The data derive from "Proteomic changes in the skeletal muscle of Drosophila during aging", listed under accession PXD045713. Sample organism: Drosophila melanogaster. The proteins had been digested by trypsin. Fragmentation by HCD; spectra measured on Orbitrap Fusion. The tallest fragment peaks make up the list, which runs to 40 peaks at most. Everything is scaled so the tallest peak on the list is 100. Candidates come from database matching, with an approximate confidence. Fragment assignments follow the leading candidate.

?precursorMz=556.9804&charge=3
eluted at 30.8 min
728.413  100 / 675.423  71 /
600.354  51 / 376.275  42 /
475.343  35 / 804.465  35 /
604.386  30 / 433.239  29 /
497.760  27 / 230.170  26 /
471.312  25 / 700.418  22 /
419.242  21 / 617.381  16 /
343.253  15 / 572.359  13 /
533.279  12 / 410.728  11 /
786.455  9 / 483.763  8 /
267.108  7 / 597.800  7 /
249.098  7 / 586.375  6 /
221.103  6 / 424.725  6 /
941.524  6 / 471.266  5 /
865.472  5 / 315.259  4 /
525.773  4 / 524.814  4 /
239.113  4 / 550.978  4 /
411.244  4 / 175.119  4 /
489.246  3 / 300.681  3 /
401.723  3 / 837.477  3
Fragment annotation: {"728.413": "b4", "675.423": "y4", "600.354": "b3", "376.275": "y1", "475.343": "y2", "804.465": "y5", "604.386": "y3", "433.239": "b5^2+", "497.760": "b6^2+", "230.170": "whole tag", "471.312": "b2", "700.418": "a4", "343.253": "b1", "572.359": "a3", "533.279": "b7^2+", "786.455": "y5-H2O", "267.108": "int. HE", "597.800": "b8^2+", "249.098": "int. HE-H2O", "586.375": "y3-H2O", "424.725": "b5-NH3^2+", "941.524": "y6", "471.266": "y6^2+", "865.472": "b5", "315.259": "a1", "239.113": "int. HE-CO", "550.978": "prec-H2O^3+", "489.246": "b6-NH3^2+", "837.477": "a5"}
Match: [+229.1629]-LQEQHEAEVK[+229.1629] (99%)
Cleavages seen: 9 of 9
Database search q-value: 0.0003
Order taken from the database: none